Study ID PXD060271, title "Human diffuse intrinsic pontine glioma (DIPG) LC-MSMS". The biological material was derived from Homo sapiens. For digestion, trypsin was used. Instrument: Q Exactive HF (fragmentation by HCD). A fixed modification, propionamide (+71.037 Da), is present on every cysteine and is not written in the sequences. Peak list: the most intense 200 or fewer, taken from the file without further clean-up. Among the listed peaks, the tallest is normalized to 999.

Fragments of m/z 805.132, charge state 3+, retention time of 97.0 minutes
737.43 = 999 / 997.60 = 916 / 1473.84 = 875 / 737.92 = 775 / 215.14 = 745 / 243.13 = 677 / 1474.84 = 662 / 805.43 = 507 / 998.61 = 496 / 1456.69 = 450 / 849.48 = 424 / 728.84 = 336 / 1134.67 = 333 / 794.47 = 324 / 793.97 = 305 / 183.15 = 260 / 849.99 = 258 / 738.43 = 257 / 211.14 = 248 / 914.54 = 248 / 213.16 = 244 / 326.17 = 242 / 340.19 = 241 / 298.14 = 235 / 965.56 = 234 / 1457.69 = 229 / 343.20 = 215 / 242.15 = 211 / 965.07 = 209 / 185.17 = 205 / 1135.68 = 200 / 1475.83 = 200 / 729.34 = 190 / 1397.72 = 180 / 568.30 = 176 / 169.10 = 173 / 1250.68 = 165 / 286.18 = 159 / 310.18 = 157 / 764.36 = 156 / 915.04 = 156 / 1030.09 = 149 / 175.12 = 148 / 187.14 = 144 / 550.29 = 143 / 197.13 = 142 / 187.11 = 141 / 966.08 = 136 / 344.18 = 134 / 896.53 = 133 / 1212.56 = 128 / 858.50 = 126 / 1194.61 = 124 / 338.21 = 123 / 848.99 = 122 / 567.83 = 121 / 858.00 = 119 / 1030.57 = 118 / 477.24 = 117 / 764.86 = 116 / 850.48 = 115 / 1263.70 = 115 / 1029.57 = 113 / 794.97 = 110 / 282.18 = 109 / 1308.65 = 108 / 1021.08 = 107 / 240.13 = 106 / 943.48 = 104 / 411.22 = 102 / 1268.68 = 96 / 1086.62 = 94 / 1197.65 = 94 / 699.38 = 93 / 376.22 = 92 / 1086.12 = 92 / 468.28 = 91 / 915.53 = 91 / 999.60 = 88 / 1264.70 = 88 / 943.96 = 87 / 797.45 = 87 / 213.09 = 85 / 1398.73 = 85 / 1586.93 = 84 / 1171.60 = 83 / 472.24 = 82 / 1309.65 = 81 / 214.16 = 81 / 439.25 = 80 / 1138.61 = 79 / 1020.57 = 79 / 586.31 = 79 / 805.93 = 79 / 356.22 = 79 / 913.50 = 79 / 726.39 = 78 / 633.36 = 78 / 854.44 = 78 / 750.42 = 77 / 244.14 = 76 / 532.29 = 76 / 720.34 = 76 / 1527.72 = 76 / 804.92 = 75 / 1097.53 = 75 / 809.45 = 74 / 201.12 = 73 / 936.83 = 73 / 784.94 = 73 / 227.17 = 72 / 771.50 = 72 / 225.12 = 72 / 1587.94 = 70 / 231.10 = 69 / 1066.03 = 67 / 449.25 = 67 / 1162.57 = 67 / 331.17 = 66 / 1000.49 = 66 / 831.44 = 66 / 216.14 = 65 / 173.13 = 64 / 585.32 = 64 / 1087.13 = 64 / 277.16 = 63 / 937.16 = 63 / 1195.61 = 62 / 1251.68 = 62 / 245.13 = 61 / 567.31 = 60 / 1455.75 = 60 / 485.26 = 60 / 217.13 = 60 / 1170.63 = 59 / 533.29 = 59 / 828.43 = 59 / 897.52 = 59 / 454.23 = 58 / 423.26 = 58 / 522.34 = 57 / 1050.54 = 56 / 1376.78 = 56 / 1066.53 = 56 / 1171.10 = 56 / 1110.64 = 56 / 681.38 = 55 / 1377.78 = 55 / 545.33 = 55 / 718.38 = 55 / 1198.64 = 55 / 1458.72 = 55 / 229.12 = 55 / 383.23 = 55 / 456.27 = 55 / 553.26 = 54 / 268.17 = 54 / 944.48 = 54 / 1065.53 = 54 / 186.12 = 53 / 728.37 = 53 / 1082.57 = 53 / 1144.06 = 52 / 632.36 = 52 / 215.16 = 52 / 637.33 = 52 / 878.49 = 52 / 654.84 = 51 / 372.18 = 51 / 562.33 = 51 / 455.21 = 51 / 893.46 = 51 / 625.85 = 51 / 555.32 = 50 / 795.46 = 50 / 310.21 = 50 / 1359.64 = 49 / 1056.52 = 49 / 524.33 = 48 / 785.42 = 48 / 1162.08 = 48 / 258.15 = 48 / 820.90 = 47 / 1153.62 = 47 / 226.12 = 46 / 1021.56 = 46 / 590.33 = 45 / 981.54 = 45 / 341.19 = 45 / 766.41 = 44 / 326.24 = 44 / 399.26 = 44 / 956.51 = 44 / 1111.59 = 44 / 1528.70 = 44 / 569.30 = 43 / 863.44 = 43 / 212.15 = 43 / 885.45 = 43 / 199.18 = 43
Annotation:
mz,ion
173.13,LS-CO internal
175.12,y1
183.15,LP-CO internal
199.18,IL-CO internal
201.12,LS internal
211.14,LP internal
212.15,LP internal isotope
213.09,ET-H2O internal
214.16,IQ-CO internal
215.14,a2
216.14,a2 isotope
225.12,b2-H2O
227.17,IL internal
231.10,ET internal
240.13,SLG-H2O internal
242.15,IQ internal
243.13,b2
244.14,b2 isotope
258.15,SLG internal
326.17,LET-H2O internal
338.21,b3-H2O
340.19,PLE internal
341.19,PLE internal isotope
343.20,TIQ internal
344.18,LET internal
356.22,b3
472.24,ETIQ internal
477.24,PLEH internal
485.26,b4
567.83,y10++
568.30,b5-H2O
586.31,b5
632.36,y11++
681.38,b6-H2O
737.43,y13++
737.92,y13++ isotope
738.43,y13++ 2nd isotope
771.50,y7
793.97,y14++
794.47,y14++ isotope
794.97,y14++ 2nd isotope
809.45,b7-H2O
848.99,y15-H2O++
849.48,y15-NH3++
849.99,y15-NH3++ isotope
858.00,y15++
858.50,y15++ isotope
878.49,b15++
914.54,y16++
915.04,y16++ isotope
915.53,y16++ 2nd isotope
965.07,y17++
997.60,y9
998.61,y9 isotope
1020.57,b9-NH3
1021.56,b9-NH3 isotope
1029.57,y18++
1086.12,y19++
1086.62,y19++ isotope
1087.13,y19++ 2nd isotope
1134.67,y10
1135.68,y10 isotope
1263.70,y11
1264.70,y11 isotope
1376.78,y12
1377.78,y12 isotope
1473.84,y13
1474.84,y13 isotope
1586.93,y14
1587.94,y14 isotope
Sequence: EILETIQLPLEHPELLSLGLR, probability 0.99
Calculated mass: 2412.3628 Da | Bonds covered: 14 of 20 | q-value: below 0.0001 | Protein: Peroxisomal ATPase PEX6 (PEX6, Q13608) | Residues: 716-736